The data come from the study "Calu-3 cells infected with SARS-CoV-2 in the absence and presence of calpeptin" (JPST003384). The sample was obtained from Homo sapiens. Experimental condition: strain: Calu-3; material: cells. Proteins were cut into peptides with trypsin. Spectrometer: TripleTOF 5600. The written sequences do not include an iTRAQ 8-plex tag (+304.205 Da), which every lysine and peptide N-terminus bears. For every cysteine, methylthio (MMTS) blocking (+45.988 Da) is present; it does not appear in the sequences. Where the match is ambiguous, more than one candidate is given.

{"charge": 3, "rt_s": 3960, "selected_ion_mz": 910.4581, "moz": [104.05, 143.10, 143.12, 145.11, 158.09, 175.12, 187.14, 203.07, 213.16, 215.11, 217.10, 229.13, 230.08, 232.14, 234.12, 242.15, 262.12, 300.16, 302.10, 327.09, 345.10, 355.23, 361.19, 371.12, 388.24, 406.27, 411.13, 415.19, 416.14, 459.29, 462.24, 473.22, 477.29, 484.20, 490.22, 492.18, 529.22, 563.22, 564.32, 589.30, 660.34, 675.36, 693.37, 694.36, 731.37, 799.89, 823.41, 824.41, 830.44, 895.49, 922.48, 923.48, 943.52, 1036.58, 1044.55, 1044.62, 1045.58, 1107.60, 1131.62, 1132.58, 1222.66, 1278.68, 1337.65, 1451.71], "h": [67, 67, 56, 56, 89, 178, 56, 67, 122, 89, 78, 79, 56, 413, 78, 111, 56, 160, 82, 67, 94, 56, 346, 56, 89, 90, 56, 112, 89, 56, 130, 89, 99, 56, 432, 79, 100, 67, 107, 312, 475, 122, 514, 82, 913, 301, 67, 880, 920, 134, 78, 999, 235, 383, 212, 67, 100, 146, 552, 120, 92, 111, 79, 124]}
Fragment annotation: 104.05 -> imm. M | 158.09 -> y1-NH3 | 175.12 -> y1 | 213.16 -> int. VL | 215.11 -> y2-NH3 | 230.08 -> int. DN | 232.14 -> y2 | 234.12 -> int. NF-CO | 262.12 -> int. NF | 300.16 -> int. LAD | 361.19 -> y3 | 406.27 -> b1 | 416.14 -> int. ADDN | 459.29 -> b2-H2O | 490.22 -> y4 | 564.32 -> b3 | 589.30 -> y5 | 660.34 -> y6 | 675.36 -> b4-H2O | 693.37 -> b4 | 731.37 -> y7 | 824.41 -> b5 | 830.44 -> y8 | 895.49 -> a6 | 923.48 -> b6 | 943.52 -> y9 | 1036.58 -> b7 | 1107.60 -> b8 | 1131.62 -> y11 | 1278.68 -> y12 | 1337.65 -> b10 | 1451.71 -> b11
Hits:
1. TASEMVLADDNFSTIVAAVEEGR | 99%
PTMs: only the fixed ones
Monoisotopic mass: 2728.3532 Da
Error: -0.3 ppm
Neutral mass: 2728.352 Da
Residues whose order the peaks leave open: A2-S3, S13-T14